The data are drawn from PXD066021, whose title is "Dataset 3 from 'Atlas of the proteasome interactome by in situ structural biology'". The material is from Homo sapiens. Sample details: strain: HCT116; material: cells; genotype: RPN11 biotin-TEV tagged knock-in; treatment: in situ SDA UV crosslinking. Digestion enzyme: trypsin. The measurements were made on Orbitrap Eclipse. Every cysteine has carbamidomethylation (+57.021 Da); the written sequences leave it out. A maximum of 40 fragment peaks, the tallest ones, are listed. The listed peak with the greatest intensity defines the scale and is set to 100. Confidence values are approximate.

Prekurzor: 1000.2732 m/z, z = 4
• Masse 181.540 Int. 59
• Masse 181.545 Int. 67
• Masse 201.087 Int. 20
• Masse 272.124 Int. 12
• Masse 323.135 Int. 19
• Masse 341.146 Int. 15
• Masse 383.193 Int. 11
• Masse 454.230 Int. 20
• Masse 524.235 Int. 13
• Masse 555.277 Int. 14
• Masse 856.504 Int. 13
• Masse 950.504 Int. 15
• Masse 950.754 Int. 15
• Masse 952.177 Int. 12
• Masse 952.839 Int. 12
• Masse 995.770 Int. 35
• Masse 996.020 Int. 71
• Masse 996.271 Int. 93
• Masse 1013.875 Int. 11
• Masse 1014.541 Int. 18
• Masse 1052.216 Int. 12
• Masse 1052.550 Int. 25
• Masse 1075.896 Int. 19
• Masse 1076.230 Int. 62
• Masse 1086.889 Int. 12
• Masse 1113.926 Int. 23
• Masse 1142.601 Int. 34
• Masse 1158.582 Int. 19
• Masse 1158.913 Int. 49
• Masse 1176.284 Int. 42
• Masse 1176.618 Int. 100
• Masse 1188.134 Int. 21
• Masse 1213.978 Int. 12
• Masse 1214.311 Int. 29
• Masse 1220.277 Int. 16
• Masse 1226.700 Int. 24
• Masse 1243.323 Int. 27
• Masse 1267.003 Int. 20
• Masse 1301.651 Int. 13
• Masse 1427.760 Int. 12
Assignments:
1226.700: y11
1013.875: y27+++
1052.216: y28+++ +D
1075.896: y29+++ +A
1142.601: y31+++ +SL
1176.284: y32+++ +T
1213.978: y33+++ +L
201.087: b2 +EA
272.124: b3 +A
341.146: b4-H2O
454.230: b5-H2O
555.277: b6-H2O
995.770: precursor-H2O++++
996.020: precursor-NH3++++
996.271: precursor-NH3++++ 13C
1052.550: y28+++ 13C
1076.230: y29+++ 13C
1176.618: y32+++ 13C
1214.311: y33+++ 13C
Likeliest peptide: EAASLTSLADSVHLQTPLHMAIAYNHPDVVSVILEQK
Certainty: highly likely
Also possible: n/a
Mods: none
Monoisotopic mass: 3997.0619 Da
Share of listed intensity explained: 58%
Bond coverage: 9 of 36
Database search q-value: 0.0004
Protein: Rabankyrin-5 (ANKFY1, Q9P2R3)
Residues: 530-566
Protein's organism: Homo sapiens
Measured neutral mass: 3997.064 Da
Order taken from the database: E1-A2, S7-L8, S11-H26, P27-K37